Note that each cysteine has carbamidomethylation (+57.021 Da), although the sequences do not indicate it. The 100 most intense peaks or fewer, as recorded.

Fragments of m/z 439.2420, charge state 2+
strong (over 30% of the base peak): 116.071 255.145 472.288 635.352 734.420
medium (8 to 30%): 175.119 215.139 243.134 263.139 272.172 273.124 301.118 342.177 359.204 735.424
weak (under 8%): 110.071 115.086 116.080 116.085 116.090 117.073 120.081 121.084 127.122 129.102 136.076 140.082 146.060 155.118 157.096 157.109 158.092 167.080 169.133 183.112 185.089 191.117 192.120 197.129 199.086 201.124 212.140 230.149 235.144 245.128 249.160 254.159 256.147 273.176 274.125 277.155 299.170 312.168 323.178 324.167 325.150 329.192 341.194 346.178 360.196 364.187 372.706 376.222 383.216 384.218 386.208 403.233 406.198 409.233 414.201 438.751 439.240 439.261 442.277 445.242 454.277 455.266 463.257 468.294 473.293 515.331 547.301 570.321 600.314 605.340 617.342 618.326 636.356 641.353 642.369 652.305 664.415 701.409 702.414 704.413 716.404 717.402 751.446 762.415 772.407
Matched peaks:
a1	116.071
Imm-Y	136.076
y1-H2O	157.109
y1-NH3	158.092
y1	175.119
internal-LS-H2O	183.112
internal-LS	201.124
a2	215.139
internal-VY-CO	235.144
b2	243.134
internal-YL-CO	249.160
y2-H2O	254.159
y2-NH3	255.145
y2-NH3+i	256.147
internal-VY	263.139
y2	272.172
y2+i	273.176
internal-YL	277.155
y3-H2O	341.194
y3-NH3	342.177
internal-YLS-H2O	346.178
y3	359.204
internal-YLS	364.187
internal-VYL	376.222
b3	406.198
p(2+)	439.240
y4-H2O	454.277
y4-NH3	455.266
internal-VYLS	463.257
y4	472.288
y4+i	473.293
y5-H2O	617.342
y5-NH3	618.326
y5	635.352
y5+i	636.356
y6-H2O	716.404
y6-H2O+i	717.402
y6	734.420
y6+i	735.424
Ranking:
#1 [Dimethyl]-DVYLSPR (prob. 0.90)
Molecular formula: C40H64N10O12
Monoisotopic mass: 876.4705 Da
Precursor mass error: -1.2 ppm
Intensity explained: 79%
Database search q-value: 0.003
Neutral mass: 876.469 Da
Residues the ladder does not order: none

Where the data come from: Sample species: Mus musculus. The study asks which neuronal proteins are proteolytically processed during glutamate-induced excitotoxicity, using N-terminomics (TAILS) on cultured mouse cortical neurons. Untreated neurons and neurons treated with 100 µM glutamate, with or without 20 µM calpeptin, for 30 or 240 min were differentially dimethyl-labelled and combined 1:1, in three biological replicates. These runs appear to be fractions of a calpeptin plus glutamate, 240 min, replicate 3 mix. The proteins had been digested by trypsin. Spectra were acquired by HCD fragmentation; the instrument was LTQ Orbitrap.